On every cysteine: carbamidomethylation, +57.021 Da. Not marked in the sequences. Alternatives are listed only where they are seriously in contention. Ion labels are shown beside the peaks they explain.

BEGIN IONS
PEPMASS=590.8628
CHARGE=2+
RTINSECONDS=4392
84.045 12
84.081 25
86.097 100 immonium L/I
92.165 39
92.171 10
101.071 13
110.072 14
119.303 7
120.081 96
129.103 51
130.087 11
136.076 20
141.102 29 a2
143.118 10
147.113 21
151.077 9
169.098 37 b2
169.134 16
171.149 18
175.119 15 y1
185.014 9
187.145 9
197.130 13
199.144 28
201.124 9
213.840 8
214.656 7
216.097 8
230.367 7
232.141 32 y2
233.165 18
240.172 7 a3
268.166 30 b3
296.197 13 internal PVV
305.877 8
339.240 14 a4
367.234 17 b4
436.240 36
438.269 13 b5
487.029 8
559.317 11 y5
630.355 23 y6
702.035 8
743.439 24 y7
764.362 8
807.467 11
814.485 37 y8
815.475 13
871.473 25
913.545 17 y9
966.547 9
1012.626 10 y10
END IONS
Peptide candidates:
1) APVVAIAVLDGR	0.99
Modified residues: none | Monoisotopic mass: 1179.6976 Da | Error: +11.4 ppm | Protein's organism: Mus musculus | Order not fixed by the main ion series: A1-P2, V8-D10

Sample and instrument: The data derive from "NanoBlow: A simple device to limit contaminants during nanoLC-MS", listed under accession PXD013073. Organism(s): Mus musculus. Experimental condition: material: brain tryptic digest; dose: 100 ng peptide injected. Enzyme: trypsin. MS2 spectra: HCD, acquired on Q Exactive.